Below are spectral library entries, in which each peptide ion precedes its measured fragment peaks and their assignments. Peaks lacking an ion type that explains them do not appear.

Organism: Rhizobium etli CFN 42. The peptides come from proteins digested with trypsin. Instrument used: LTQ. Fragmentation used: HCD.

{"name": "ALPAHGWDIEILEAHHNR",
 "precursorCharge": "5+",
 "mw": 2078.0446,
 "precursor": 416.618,
 "ms2": [[110.0719,53,"immonium H"],[157.1343,100,"a2"],[175.1196,73,"y1"],[185.1293,30,"b2"],[209.1036,14,"internal AH"],[215.1401,37,"internal IE-CO"],[243.1349,28,"internal IE"],[282.1445,23,"y4 2+"],[289.1628,24,"y2"],[317.6626,31,"y5 2+"],[373.1790,34,"y6-H2O 2+"],[382.1858,29,"y6 2+"],[426.2224,62,"y3"],[438.7266,67,"y7 2+"],[495.2704,20,"y8 2+"],[496.1952,23,"internal HGWD"],[550.7867,14,"y9-H2O 2+"],[563.2820,34,"y4"],[634.3198,35,"y5"],[664.2862,81,"internal PAHGWD"],[763.3606,41,"y6"],[848.4111,26,"b8"],[876.4435,18,"y7"]]}
Match confidence: confident